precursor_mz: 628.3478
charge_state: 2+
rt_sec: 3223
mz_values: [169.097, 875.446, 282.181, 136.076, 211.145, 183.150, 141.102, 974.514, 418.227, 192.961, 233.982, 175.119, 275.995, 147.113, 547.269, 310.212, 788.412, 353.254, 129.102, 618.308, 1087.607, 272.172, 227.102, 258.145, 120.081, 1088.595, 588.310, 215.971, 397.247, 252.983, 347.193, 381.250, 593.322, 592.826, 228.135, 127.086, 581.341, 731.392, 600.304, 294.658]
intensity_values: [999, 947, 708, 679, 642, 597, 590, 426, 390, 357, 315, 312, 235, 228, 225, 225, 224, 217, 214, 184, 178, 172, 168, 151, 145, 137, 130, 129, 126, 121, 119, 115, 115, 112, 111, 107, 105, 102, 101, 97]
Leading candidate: APLVSGIAEAAEK (secure, 99%)
Modifications: none; Elemental formula: C55H94N14O19; Explained intensity: 70%; Cleavages seen: 11 of 12; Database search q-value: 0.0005; From protein: PCI domain-containing protein (PTSG_10905, F2URC3); Position in protein: 606-618
Matched peaks: y1 +K 147.113; y3 +AE 347.193; y4 +A 418.227; y5 +E 547.269; y6 +A 618.308; y7 +I 731.392; y8 +G 788.412; y9 +S 875.446; y10 +V 974.514; y11 +L 1087.607; y12 2+ +P 592.826; b2 +AP 169.097; b3 +L 282.181; b4 +V 381.250; y1-H2O 129.102; y2-H2O 258.145; y6-H2O 600.304; a2 141.102; a4 353.254; PL-CO internal 183.150; PL internal 211.145; PLV internal 310.212; PLVS internal 397.247; y12 2+ 13C 593.322

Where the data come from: The proteins underwent trypsin digestion.